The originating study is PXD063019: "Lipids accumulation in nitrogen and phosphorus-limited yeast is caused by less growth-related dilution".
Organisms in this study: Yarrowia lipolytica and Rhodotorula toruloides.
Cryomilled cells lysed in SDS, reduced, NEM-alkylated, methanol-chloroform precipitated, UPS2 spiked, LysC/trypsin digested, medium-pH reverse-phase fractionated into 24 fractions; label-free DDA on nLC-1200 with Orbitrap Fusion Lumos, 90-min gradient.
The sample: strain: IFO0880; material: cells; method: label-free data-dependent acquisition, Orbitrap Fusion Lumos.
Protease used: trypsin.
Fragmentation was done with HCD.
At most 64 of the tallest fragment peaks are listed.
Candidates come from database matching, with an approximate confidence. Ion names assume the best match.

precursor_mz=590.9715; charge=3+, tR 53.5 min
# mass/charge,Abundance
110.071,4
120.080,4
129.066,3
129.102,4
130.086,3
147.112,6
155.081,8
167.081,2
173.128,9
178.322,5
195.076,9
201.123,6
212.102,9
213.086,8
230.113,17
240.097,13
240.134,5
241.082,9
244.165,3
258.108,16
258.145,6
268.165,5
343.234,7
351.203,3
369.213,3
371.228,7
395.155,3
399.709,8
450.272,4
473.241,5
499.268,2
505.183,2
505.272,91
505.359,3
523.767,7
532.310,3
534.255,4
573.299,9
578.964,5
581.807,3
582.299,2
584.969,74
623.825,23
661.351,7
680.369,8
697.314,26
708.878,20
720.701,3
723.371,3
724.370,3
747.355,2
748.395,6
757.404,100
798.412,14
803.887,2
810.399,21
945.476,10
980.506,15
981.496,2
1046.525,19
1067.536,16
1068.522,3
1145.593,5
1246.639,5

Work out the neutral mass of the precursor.
The value is 1769.893 Da, the product of (m/z − 1.00728) and 3.

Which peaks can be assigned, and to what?
y(1) +K at 147.112; y(5) at 532.310; y(6) +E at 661.351; y(7) +H at 798.412; y(7)²⁺ at 399.709; y(8) +F at 945.476; y(8)²⁺ at 473.241; y(9) +T at 1046.525; y(9)²⁺ at 523.767; y(10) +V at 1145.593; y(10)²⁺ at 573.299; y(11) +T at 1246.639; y(11)²⁺ at 623.825; y(12)²⁺ +L at 680.369; y(13)²⁺ +G at 708.878; y(14)²⁺ +P at 757.404; y(14)³⁺ at 505.272; b(2) +QE at 258.108; y(1)-H2O at 129.102; y(1)-NH3 at 130.086; y(4)-NH3²⁺ at 201.123; y(5)-NH3²⁺ at 258.145; y(14)-H2O²⁺ at 748.395; b(2)-H2O at 240.097; b(2)-NH3 at 241.082; b(4)-NH3 at 395.155; b(14)-H2O²⁺ at 747.355; b(15)-H2O²⁺ at 803.887; a(2) at 230.113; precursor-H2O³⁺ at 584.969; int. PG at 155.081; int. PGL at 268.165; int. PGLT at 369.213; int. GLTV at 371.228; imm. H at 110.071; imm. F at 120.080

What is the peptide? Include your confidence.
QEPGLTVTFHENTGLK
Assignment confidence: 99%
Runners-up: none found